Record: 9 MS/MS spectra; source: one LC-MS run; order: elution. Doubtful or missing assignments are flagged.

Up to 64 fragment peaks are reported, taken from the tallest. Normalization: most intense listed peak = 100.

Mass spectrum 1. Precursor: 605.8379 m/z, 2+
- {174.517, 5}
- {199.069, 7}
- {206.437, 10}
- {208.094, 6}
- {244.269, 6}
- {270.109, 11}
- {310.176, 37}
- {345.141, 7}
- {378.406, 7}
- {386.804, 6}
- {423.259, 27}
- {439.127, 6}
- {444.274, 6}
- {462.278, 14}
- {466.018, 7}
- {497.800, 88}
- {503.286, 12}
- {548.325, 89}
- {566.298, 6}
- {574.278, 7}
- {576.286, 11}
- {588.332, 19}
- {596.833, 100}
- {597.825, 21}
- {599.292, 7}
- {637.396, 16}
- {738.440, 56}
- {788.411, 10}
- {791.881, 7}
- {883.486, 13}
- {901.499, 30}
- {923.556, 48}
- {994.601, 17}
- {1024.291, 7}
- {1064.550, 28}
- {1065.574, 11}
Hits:
#1 DTAGKTTILYK (confidence 99%)
Chemical formula: C54H91N13O18
Precursor mass error: +0.6 ppm
Share of listed intensity explained: 79%
Backbone bonds with an ion: 9 of 10
Observed mass: 1209.661 Da
Order not shown by the fragments: T7-I8
Ions assigned: 310.176 is y2, 423.259 is y3, 637.396 is y5, 738.440 is y6, 923.556 is y8, 462.278 is y8++, 994.601 is y9, 497.800 is y9++, 548.325 is y10++, 345.141 is b4, 574.278 is b6, 788.411 is b8, 901.499 is b9, 1064.550 is b10, 199.069 is b2-H2O, 270.109 is b3-H2O, 883.486 is b9-H2O, 596.833 is p-H2O++

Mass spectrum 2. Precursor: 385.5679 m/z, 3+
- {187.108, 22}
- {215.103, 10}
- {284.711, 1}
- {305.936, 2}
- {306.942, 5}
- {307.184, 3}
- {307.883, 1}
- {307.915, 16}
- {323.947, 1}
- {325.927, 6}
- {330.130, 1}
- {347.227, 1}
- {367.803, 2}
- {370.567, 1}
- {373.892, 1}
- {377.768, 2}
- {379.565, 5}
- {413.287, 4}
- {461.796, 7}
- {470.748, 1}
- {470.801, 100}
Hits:
#1 DVDAPRLLKK (confidence 90%)
Chemical formula: C51H91N15O15
Precursor mass error: -0.0 ppm
Share of listed intensity explained: 79%
Backbone bonds with an ion: 4 of 9
Observed mass: 1153.682 Da
Order not shown by the fragments: P5-K10
Ions assigned: 377.768 is y6++, 413.287 is y7++, 470.801 is y8++, 347.227 is y9+++, 215.103 is b2, 330.130 is b3, 461.796 is y8-H2O++, 187.108 is a2, 379.565 is p-H2O+++

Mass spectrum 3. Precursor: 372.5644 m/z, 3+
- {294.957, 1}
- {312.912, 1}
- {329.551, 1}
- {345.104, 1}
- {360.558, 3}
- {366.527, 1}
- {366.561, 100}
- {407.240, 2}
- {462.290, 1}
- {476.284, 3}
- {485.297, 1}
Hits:
#1 ESLKERLIK (confidence 45%)
Observed mass: 1114.671 Da
Ions assigned: 329.551 is y8+++, 485.297 is b8++, 476.284 is b8-H2O++, 366.561 is p-H2O+++

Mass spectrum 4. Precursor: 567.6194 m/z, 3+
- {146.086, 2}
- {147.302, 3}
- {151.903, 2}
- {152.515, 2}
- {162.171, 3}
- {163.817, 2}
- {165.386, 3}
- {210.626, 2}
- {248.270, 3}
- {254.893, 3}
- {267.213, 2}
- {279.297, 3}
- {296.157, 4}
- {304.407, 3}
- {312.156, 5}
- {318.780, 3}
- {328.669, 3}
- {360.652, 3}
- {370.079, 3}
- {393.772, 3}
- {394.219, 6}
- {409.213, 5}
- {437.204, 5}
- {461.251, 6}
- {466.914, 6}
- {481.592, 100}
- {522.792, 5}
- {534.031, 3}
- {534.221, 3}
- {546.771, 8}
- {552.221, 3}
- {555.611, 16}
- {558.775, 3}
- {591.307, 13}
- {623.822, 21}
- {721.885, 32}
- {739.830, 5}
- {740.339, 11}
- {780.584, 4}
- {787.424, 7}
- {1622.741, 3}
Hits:
#1 EEPVDSRTPVTERVS (confidence 90%)
Chemical formula: C70H117N21O28
Precursor mass error: -0.8 ppm
Share of listed intensity explained: 64%
Backbone bonds with an ion: 5 of 14
Observed mass: 1699.836 Da
Order not shown by the fragments: P3-V4, D5-S6, R7-T8, P9-V10, T11-S15
Ions assigned: 591.307 is y5, 296.157 is y5++, 787.424 is y7, 394.219 is y7++, 522.792 is y9++, 623.822 is y11++, 721.885 is y13++, 481.592 is y13+++, 437.204 is b4-H2O, 546.771 is b10-H2O++, 312.156 is internal PVD

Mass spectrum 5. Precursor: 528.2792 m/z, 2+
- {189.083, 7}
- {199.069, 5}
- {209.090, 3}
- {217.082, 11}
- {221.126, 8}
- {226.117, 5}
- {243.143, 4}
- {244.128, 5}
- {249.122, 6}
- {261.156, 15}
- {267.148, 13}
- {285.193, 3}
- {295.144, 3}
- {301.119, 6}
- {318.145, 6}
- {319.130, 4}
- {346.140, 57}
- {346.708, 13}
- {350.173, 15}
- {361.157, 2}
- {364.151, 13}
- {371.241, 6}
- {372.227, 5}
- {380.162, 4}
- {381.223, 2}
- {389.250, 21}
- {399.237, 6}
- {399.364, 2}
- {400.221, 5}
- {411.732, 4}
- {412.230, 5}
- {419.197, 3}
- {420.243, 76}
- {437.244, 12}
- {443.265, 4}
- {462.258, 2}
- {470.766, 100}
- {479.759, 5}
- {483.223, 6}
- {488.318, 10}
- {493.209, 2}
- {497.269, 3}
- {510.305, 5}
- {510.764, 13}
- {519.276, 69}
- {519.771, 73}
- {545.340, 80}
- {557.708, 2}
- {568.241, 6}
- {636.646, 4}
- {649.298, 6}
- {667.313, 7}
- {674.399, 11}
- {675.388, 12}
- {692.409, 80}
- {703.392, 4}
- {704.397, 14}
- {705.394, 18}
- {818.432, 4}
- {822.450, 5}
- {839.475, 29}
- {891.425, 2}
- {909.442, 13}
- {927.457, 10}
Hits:
#1 DTFFGVKNK (confidence 99%)
Chemical formula: C49H74N12O14
Precursor mass error: -0.8 ppm
Share of listed intensity explained: 80%
Backbone bonds with an ion: 8 of 8
Observed mass: 1054.544 Da
Order not shown by the fragments: none
Ions assigned: 261.156 is y2, 389.250 is y3, 488.318 is y4, 545.340 is y5, 692.409 is y6, 346.708 is y6++, 839.475 is y7, 420.243 is y7++, 470.766 is y8++, 217.082 is b2, 364.151 is b3, 568.241 is b5, 667.313 is b6, 909.442 is b8, 243.143 is y2-H2O, 244.128 is y2-NH3, 371.241 is y3-H2O, 372.227 is y3-NH3, 675.388 is y6-NH3, 822.450 is y7-NH3, 411.732 is y7-NH3++, 462.258 is y8-NH3++, 199.069 is b2-H2O, 346.140 is b3-H2O, 493.209 is b4-H2O, 649.298 is b6-H2O, 519.276 is p-H2O++, 519.771 is p-NH3++, 249.122 is internal TF, 267.148 is internal FF-CO, 285.193 is internal GVK, 295.144 is internal FF, 399.237 is internal GVKN

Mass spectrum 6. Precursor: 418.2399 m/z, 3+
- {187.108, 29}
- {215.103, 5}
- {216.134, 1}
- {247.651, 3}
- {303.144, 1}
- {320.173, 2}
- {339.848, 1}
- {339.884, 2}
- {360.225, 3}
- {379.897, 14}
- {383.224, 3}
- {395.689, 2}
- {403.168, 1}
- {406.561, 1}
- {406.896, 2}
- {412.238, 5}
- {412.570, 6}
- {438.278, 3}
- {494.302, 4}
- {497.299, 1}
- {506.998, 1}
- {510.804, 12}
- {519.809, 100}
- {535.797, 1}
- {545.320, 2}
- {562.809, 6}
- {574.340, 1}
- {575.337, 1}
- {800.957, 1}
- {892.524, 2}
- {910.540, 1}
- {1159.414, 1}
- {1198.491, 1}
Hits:
#1 DVYRPKFLSK (confidence 90%)
Chemical formula: C59H93N15O15
Precursor mass error: +0.2 ppm
Share of listed intensity explained: 86%
Backbone bonds with an ion: 5 of 9
Observed mass: 1251.698 Da
Order not shown by the fragments: P5-K6, F7-K10
Ions assigned: 494.302 is y4, 247.651 is y4++, 360.225 is y6++, 438.278 is y7++, 519.809 is y8++, 379.897 is y9+++, 215.103 is b2, 216.134 is y2-H2O, 510.804 is y8-H2O++, 187.108 is a2, 412.238 is p-H2O+++, 412.570 is p-NH3+++, 320.173 is internal YR, 545.320 is internal YRPK

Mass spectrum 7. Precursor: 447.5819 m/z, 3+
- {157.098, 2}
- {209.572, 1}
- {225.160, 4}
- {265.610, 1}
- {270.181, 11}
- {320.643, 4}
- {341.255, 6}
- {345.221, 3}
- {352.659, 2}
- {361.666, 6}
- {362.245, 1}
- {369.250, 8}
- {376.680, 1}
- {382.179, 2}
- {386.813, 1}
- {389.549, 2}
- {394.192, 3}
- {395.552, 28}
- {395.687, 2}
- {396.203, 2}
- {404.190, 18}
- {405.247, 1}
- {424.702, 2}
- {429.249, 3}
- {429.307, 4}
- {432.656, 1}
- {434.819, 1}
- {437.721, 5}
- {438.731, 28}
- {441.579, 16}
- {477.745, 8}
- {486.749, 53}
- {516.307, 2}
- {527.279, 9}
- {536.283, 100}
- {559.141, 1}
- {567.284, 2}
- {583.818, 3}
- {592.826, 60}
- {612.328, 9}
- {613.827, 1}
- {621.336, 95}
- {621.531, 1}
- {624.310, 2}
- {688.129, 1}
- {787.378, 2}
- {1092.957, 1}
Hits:
#1 VGIVGKYGTRYGA (confidence 99%)
Chemical formula: C61H97N17O17
Precursor mass error: -0.7 ppm
Share of listed intensity explained: 81%
Backbone bonds with an ion: 8 of 12
Observed mass: 1339.724 Da
Order not shown by the fragments: G5-K6, T9-R10, Y11-A13
Ions assigned: 567.284 is y5, 624.310 is y6, 787.378 is y7, 394.192 is y7++, 486.749 is y9++, 536.283 is y10++, 592.826 is y11++, 395.552 is y11+++, 621.336 is y12++, 157.098 is b2, 270.181 is b3, 369.250 is b4, 516.307 is b10++, 477.745 is y9-H2O++, 527.279 is y10-H2O++, 583.818 is y11-H2O++, 612.328 is y12-H2O++, 429.249 is b9-H2O++, 341.255 is a4, 441.579 is p-H2O+++

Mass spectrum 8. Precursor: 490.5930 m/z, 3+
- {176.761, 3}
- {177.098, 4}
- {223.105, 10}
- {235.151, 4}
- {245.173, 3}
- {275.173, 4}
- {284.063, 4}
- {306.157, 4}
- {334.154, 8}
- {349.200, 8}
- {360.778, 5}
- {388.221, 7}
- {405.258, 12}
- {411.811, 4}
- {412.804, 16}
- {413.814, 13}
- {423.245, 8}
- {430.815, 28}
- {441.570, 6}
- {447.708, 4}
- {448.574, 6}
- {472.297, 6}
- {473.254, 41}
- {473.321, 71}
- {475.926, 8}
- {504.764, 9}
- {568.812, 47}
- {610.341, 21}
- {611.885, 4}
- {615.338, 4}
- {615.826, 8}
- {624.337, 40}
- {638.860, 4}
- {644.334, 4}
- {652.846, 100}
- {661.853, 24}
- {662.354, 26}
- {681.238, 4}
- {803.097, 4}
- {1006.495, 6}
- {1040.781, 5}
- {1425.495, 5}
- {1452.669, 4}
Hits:
#1 FWKREGRTSVGF (confidence 90%)
Chemical formula: C68H100N20O17
Precursor mass error: -0.2 ppm
Share of listed intensity explained: 47%
Backbone bonds with an ion: 5 of 11
Observed mass: 1468.757 Da
Order not shown by the fragments: R4-V10
Ions assigned: 223.105 is y2, 504.764 is y9++, 568.812 is y10++, 661.853 is y11++, 441.570 is y11+++, 334.154 is b2, 624.337 is b10++, 652.846 is b11++, 615.826 is b10-NH3++, 644.334 is b11-NH3++, 306.157 is a2, 662.354 is y11++ M+1

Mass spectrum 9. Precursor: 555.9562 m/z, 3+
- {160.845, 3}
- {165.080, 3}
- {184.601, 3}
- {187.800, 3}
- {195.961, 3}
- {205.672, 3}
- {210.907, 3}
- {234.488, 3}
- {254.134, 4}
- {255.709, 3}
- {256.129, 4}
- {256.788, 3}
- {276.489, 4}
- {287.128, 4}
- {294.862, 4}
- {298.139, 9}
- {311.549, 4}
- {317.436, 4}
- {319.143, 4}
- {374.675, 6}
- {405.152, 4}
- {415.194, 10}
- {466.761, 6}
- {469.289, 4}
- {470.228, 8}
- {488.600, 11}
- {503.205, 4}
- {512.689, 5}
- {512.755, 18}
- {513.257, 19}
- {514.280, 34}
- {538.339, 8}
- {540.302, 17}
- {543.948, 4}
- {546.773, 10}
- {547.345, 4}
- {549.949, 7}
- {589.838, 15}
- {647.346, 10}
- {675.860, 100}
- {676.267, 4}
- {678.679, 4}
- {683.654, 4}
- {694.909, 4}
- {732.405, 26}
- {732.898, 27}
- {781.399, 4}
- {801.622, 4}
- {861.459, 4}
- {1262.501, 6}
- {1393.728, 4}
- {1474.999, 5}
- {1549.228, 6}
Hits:
#1 DSLGDVFLDSGRKTR (confidence 90%)
Chemical formula: C70H116N22O25
Precursor mass error: -0.9 ppm
Share of listed intensity explained: 40%
Backbone bonds with an ion: 6 of 14
Observed mass: 1664.847 Da
Order not shown by the fragments: D1-S2, L8-R15
Ions assigned: 466.761 is y8++, 540.302 is y9++, 589.838 is y10++, 647.346 is y11++, 675.860 is y12++, 732.405 is y13++, 298.139 is b3-H2O, 549.949 is p-H2O+++

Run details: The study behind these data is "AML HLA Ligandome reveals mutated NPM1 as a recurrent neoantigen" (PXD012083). The sample originates from Homo sapiens. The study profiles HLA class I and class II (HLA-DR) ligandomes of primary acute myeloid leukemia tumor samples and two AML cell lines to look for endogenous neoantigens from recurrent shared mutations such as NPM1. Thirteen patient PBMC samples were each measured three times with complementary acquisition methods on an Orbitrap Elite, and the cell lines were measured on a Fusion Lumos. The sample: material: peripheral blood mononuclear cells; clinical group: acute myeloid leukemia; extract: HLA-bound peptides (immunoprecipitation). No protease digestion was performed before the peptides were measured. Note that fragmentation was by CID.